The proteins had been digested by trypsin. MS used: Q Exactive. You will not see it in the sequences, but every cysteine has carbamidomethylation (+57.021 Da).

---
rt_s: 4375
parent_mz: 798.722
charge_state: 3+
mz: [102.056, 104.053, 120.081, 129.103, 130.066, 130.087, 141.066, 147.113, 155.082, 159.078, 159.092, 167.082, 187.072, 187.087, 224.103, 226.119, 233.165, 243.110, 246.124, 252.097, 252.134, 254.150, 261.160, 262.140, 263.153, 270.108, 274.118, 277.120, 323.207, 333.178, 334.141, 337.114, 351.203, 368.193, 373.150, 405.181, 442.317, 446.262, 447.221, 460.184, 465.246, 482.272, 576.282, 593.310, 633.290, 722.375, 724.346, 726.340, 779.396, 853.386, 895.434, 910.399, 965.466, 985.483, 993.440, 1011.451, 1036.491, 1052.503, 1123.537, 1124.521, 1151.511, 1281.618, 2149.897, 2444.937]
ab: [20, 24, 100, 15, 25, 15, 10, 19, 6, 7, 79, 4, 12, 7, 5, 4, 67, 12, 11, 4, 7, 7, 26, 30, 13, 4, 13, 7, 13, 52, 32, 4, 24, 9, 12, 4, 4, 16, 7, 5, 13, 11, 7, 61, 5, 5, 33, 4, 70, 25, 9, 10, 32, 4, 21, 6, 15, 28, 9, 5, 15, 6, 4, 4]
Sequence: LFPPGVNQMEGTASWGEFIADK - 0.99
Modifications: none
Matched intensity: 71%
Backbone bonds with an ion: 11 of 21
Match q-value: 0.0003
From protein: Multiple sugar transport system substrate-binding protein (HMPREF9195_01391, A0AA87NRL8)
Location: 249-270
Order not fixed by the main ion series: L1-F2, P3-E10, G11-T12, E17-F18
Annotation: y1 147.113, y2 262.140, y3 333.178, y4 446.262, y6 722.375, y7 779.396, y8 965.466, y9 1052.503, y10 1123.537, y12 1281.618, b2 261.160, y1-H2O 129.103, y1-NH3 130.087, a2 233.165, internal GT-H2O 141.066, internal PG 155.082, internal GT 159.078, internal EG 187.072, internal NQ 243.110, internal SW-CO 246.124, internal PPG 252.134, internal PGV 254.150, internal SW 274.118, internal EF 277.120, internal GEF 334.141, internal PPGV 351.203, internal PGVN 368.193, internal WGE 373.150, internal GEFI 447.221, internal SWGE 460.184, internal PPGVN 465.246, imm E 102.056, imm M 104.053, imm F 120.081, imm W 159.092